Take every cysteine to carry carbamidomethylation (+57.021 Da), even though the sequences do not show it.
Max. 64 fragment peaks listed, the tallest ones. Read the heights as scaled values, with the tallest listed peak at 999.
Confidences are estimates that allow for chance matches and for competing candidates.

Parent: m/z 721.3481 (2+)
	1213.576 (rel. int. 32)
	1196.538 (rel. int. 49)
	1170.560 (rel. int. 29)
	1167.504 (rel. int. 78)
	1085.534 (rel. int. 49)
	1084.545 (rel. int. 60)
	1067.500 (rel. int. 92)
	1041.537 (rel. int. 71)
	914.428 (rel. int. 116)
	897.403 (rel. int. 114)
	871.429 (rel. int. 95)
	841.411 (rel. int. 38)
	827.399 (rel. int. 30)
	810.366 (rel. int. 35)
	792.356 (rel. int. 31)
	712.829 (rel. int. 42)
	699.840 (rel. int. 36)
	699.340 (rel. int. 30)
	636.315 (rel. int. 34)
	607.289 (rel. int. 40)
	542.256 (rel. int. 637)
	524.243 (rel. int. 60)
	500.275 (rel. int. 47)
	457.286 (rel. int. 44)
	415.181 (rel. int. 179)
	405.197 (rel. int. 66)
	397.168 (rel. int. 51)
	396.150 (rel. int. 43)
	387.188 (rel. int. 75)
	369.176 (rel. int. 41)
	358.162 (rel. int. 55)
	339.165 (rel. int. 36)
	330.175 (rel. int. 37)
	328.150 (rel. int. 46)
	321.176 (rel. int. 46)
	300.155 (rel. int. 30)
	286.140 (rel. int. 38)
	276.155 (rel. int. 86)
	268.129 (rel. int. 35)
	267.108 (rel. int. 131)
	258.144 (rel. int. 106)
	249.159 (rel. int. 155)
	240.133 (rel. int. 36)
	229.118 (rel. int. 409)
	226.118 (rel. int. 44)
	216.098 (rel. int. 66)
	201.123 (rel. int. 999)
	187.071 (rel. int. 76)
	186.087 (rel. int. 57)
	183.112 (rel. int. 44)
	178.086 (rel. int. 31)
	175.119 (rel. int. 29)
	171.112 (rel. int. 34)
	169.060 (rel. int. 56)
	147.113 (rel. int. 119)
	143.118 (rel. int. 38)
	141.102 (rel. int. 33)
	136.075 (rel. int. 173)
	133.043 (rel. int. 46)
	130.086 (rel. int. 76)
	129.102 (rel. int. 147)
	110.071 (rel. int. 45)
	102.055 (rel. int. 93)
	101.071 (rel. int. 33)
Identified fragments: imm. Q (101.071) | imm. E (102.055) | imm. H (110.071) | y1-18 (129.102) | y1-17 (130.086) | GL-28 internal (143.118) | y1 (147.113) | EG-18 internal (169.060) | GL internal (171.112) | EG internal (187.071) | a2 (201.123) | SQ internal (216.098) | b2 (229.118) | y2-18 (258.144) | HE internal (267.108) | y2 (276.155) | LEG internal (300.155) | b3 (358.162) | y3-18 (387.188) | HEE internal (396.150) | b4-18 (397.168) | y3 (405.197) | b4 (415.181) | y4-18 (524.243) | y4 (542.256) | y10^2 (607.289) | y5 (699.340) | p-17^2 (712.829) | y6-17 (810.366) | y6 (827.399) | y7-17 (897.403) | y7 (914.428) | y9-17 (1067.500) | y9 (1084.545) | y10 (1213.576)
Best match: DLEGLSQR(cit)HEEK [85%] or DLEGLSQ(deam)RHEEK [10%]
The fragments leave the site open.
Modifications: citrullination on R8 | Formula: C59H96N18O24 | Calculated monoisotopic mass: 1440.6845 Da | Intensity explained: 74% | Source protein: Myosin-9 (MYH9, P35579) | Position in protein: 1393-1404 | Precursor neutral mass: 1440.682 Da | Order taken from the database: D1-L2

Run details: This sample is of Homo sapiens origin. Enzyme: trypsin. Fragmentation used: HCD.